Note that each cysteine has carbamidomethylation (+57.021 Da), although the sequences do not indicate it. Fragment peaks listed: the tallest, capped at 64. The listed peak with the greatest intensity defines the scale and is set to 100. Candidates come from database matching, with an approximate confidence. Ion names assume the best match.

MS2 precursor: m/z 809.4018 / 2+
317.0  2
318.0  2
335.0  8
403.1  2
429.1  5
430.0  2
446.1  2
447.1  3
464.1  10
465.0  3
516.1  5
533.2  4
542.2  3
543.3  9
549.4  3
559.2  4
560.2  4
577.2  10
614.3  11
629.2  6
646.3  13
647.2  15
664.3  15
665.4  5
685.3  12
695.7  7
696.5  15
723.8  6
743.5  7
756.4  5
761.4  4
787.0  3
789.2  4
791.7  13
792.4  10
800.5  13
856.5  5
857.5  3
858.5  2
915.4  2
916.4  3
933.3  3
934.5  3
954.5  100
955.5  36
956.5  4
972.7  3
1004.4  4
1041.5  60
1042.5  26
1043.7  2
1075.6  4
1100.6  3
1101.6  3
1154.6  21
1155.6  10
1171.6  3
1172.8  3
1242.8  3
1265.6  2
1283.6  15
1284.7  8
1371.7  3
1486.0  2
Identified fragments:
m/z 954.5: y9
m/z 1041.5: y10
m/z 955.5: y9 M+1
m/z 1042.5: y10 M+1
m/z 1154.6: y11
m/z 1283.6: y12
m/z 664.3: b6
m/z 647.2: b6-NH3
m/z 646.3: b6-H2O
m/z 800.5: prec-H2O(2+)
m/z 685.3: y6
m/z 614.3: y5
m/z 577.2: b5
m/z 464.1: b4
m/z 1155.6: y11 M+1
m/z 543.3: y4
m/z 1284.7: y12 M+1
m/z 335.0: b3
m/z 723.8: y13(2+)
m/z 756.4: y7
m/z 665.4: b6 M+1
m/z 1004.4: b10
m/z 560.2: b5-NH3
m/z 559.2: b5-H2O
m/z 761.4: b7
m/z 1075.6: b11
m/z 933.3: b9
m/z 1171.6: b12-H2O
m/z 447.1: b4-NH3
m/z 1172.8: b12-H2O M+1
m/z 465.0: b4 M+1
m/z 916.4: b9-NH3
m/z 915.4: b9-H2O
m/z 446.1: b4-H2O
m/z 317.0: b3-H2O
m/z 1265.6: y12-H2O
Interpretation: NGYELSPTAAANFTR[+6.0201] (0.99)
Chemical formula: C64[13C]6H106N20O24
Calculated mass: 1616.7890 Da
Cleavages seen: 10 of 14
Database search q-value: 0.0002
Protein: Proteasome subunit beta type-2 (PSMB2, P49721)
Position in protein: 71-85
Protein's organism: Homo sapiens
Neutral mass: 1616.789 Da
Order not fixed by the main ion series: N1-G2, N12-R15

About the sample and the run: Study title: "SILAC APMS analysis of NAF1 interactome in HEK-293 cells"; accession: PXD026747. The sample material stems from Homo sapiens. Conditions of this sample: strain: Flp-In T-REx 293; material: cells; time: 3 h induction. Digestion: trypsin. The data come from LTQ Orbitrap Elite. Fragment m/z values are accurate only to about 0.5.